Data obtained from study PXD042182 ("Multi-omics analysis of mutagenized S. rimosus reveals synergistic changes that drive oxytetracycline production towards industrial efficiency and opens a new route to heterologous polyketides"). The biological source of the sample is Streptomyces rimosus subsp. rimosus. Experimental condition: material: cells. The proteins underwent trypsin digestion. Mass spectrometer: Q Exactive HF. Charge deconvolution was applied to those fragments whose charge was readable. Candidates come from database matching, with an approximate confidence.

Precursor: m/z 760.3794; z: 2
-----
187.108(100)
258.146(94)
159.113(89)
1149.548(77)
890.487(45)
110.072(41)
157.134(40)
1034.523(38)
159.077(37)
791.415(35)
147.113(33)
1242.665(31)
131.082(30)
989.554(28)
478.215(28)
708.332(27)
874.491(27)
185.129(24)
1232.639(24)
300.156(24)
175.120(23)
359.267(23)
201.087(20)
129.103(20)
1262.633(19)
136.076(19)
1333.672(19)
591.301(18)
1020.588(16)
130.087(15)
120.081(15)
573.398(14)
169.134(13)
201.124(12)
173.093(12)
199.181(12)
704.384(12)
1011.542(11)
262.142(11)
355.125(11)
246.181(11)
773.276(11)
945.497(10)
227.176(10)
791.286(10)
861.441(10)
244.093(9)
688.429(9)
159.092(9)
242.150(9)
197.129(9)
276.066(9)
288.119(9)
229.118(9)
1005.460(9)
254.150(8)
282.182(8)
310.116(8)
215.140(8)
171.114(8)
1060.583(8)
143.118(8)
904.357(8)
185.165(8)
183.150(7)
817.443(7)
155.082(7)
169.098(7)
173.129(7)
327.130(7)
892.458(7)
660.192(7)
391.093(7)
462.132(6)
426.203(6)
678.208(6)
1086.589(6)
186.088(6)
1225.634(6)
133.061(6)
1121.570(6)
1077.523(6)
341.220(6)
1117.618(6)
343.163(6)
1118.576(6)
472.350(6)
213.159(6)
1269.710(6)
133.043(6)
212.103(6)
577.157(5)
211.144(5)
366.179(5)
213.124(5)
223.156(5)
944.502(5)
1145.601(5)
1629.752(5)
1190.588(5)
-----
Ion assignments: y1-H2O = 129.103; y1-NH3 = 130.087; immonium C(cam) = 133.043; y1 = 147.113; a2 = 159.113; b2-H2O = 169.098; b2 = 187.108; y2 = 246.181; b3 = 258.146; int(ADT) = 288.119; int(ALD) = 300.156; y3 = 359.267; int(DC(cam)D) = 391.093; int(DC(cam)DA) = 462.132; y4 = 472.350; y5 = 573.398; y6 = 688.429; y8 = 874.491; y9 = 1034.523; y10 = 1149.548; y11 = 1262.633; y12 = 1333.672
First choice: SVALDC(cam)DADTILVK
How sure: 90%
PTMs: carbamidomethylation on C6
Monoisotopic mass: 1518.7600 Da
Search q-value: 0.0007
Taxon: Streptomyces rimosus
Observed mass: 1518.744 Da